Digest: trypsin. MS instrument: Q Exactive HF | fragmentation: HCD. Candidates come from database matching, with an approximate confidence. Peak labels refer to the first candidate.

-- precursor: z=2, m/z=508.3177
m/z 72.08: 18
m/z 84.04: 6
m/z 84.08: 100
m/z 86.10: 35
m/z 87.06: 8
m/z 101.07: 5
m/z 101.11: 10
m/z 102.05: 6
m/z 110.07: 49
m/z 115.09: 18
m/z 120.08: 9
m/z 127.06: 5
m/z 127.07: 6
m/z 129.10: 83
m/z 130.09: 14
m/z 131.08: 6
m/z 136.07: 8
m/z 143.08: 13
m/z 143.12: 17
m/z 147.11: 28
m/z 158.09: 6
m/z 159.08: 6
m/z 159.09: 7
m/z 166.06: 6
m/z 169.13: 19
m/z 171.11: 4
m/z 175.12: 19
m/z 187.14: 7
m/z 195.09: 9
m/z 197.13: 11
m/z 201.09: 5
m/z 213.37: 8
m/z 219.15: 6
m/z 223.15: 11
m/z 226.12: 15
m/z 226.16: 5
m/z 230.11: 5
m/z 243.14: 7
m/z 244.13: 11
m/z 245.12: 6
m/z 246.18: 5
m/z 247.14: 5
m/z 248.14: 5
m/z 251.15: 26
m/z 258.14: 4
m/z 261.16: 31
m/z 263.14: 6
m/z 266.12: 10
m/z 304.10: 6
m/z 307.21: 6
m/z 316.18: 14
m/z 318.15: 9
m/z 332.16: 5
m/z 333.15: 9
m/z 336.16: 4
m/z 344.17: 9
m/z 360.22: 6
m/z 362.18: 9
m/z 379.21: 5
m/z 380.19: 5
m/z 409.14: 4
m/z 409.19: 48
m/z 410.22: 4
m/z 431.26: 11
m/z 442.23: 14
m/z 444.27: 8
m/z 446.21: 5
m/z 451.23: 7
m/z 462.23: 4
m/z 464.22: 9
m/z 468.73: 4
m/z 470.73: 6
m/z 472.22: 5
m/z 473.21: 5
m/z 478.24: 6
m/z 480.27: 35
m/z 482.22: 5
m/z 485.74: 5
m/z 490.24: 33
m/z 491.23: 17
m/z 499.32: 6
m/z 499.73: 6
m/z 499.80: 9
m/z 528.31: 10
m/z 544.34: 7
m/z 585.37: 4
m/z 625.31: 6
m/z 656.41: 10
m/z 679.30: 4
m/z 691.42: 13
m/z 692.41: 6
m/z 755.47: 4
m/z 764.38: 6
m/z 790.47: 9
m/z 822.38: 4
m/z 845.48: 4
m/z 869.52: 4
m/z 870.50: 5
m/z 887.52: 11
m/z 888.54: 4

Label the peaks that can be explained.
{"immonium V": 72.08, "immonium K-NH3": 84.08, "immonium L/I": 86.10, "immonium N": 87.06, "a1": 101.11, "immonium F": 120.08, "y1-H2O": 129.10, "y1-NH3": 130.09, "y1": 147.11, "b2": 226.16, "y2-H2O": 243.14, "y2-NH3": 244.13, "y2": 261.16, "b3-H2O": 307.21, "y3": 360.22, "y4": 431.26, "y8^2": 444.27, "p-H2O^2": 499.32, "p-NH3^2": 499.80, "int(PVFLA)": 528.31, "y5": 544.34, "b5": 585.37, "b6": 656.41, "y6": 691.42, "b7": 755.47, "y7": 790.47, "b8": 869.52, "y8-NH3": 870.50, "y8": 887.52}

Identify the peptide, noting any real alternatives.
KPVFLAVNK
Certainty: almost certain

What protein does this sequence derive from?
GTPase Der (der, A0A1H4JQA1, Maribacter dokdonensis), residues 112 to 120; the same sequence is also encoded elsewhere (other genes: 1).

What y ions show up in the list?
y1, y2, y3, y4, y5, y6, y7 and y8.

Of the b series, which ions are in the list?
b2, b5, b6, b7 and b8.